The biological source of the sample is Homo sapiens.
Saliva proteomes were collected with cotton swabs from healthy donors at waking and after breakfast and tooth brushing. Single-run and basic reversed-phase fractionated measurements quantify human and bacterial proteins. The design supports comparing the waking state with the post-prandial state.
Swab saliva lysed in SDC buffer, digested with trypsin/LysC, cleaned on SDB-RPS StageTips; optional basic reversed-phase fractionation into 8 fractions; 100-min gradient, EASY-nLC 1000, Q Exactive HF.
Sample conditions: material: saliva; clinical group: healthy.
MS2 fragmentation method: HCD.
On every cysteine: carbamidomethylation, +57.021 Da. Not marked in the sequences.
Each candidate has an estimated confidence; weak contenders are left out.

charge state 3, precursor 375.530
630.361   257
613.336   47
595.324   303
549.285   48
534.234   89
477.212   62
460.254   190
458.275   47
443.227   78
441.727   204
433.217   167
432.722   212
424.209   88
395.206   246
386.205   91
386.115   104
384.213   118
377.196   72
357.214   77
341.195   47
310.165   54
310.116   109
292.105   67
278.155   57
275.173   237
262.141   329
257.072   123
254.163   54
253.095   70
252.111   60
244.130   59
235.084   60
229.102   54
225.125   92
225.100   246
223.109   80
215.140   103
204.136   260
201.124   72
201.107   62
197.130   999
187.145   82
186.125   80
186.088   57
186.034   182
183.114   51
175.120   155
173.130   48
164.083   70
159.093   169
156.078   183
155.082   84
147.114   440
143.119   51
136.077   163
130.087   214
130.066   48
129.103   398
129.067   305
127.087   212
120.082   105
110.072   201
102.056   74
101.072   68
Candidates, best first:
  EIN(+0.98)HGIGQAGK, 99%
Molecular formula: C47H77N15O17
Explained intensity: 39%
Species: Homo sapiens
Observed mass: 1123.568 Da
Stretches of unproven order: E1-I2, G5-I6, G7-Q8
Identified fragments: y_1+ +K 147.114, y_2+ +G 204.136, y_3+ +A 275.173, y_5+ +GQ 460.254, y_7+ +GI 630.361, y_8++ +H 384.213, y_9++ +N(+0.98) 441.727, y_1-H2O+ 129.103, y_1-NH3+ 130.087, y_2-H2O+ 186.125, y_4-NH3+ 386.205, y_5-NH3+ 443.227, y_7-NH3+ 613.336, y_9-NH3++ 433.217, b_2-H2O+ 225.125, b_4-H2O+ 477.212, b_5-H2O+ 534.234, a_1+ 102.056, a_2+ 215.140, internal N(+0.98)HG 310.116, immonium Q 101.072, immonium H 110.072